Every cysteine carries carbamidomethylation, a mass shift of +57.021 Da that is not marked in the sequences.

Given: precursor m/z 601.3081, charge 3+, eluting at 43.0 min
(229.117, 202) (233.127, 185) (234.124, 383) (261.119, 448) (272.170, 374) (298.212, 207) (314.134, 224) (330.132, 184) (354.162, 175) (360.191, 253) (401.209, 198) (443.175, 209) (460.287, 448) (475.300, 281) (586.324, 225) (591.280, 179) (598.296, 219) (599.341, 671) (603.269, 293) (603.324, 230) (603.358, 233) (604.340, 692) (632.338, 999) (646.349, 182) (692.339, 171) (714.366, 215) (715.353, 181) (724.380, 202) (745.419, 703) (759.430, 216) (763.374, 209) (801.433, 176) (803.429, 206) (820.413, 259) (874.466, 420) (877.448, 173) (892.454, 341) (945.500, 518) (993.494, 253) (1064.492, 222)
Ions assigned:
mz,ion
475.300,y4
604.340,y5 +E
820.413,y7 +SE
1064.492,y9 +ED
714.366,y12^2+ +HLL
586.324,y5-H2O
591.280,b10-NH3^2+
234.124,a2
330.132,internal EEA
Assignment: NFLHLLEDSEEATKR
Conf.: good, 90%
Molecular formula: C78H124N22O27 | Error: +1.0 ppm | Matched intensity: 22% | Bonds covered: 5 of 14 | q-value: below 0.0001 | Measured neutral mass: 1800.902 Da | Order taken from the database: N1-L3, H4-L6, E7-D8, S9-E10, A12-R15

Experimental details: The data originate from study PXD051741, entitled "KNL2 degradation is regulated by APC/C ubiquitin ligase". The sample was taken from Arabidopsis thaliana. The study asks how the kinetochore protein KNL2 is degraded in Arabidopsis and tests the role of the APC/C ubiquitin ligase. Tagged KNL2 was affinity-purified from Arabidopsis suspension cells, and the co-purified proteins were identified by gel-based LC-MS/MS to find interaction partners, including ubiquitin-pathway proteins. Conditions of this sample: extract: IgG bead affinity purification, in-gel tryptic digest. Proteolytic enzyme: trypsin. Measured on maXis.